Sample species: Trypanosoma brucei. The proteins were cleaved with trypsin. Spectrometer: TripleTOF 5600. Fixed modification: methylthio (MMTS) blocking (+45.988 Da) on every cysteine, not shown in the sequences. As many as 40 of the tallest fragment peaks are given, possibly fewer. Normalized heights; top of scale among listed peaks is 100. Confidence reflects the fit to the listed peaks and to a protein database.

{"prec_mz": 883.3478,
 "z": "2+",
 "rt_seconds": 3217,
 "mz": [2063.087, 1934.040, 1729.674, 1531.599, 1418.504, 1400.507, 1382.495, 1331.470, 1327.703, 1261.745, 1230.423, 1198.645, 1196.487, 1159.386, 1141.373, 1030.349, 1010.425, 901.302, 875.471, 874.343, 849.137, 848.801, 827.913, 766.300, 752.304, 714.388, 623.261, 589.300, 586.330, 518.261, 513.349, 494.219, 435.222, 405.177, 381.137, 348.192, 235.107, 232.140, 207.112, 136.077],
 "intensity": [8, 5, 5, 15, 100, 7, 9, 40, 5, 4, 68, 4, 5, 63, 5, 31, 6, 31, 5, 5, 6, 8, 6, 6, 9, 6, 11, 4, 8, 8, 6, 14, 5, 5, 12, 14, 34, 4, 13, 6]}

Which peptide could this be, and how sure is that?
AYISTAEECEELCGR (0.99)

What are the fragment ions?
1418.504	y12
1230.423	y10
1159.386	y9
1331.470	y11
235.107	b2
901.302	y7
1030.349	y8
1531.599	y13
348.192	b3
494.219	y4
207.112	a2
381.137	y3
623.261	y5
752.304	y6
518.261	b5-18
1400.507	y12-18
766.300	y13^2+
136.077	Y immonium
874.343	prec-18^2+
435.222	b4
1141.373	y9-18
232.140	y2
589.300	b6-18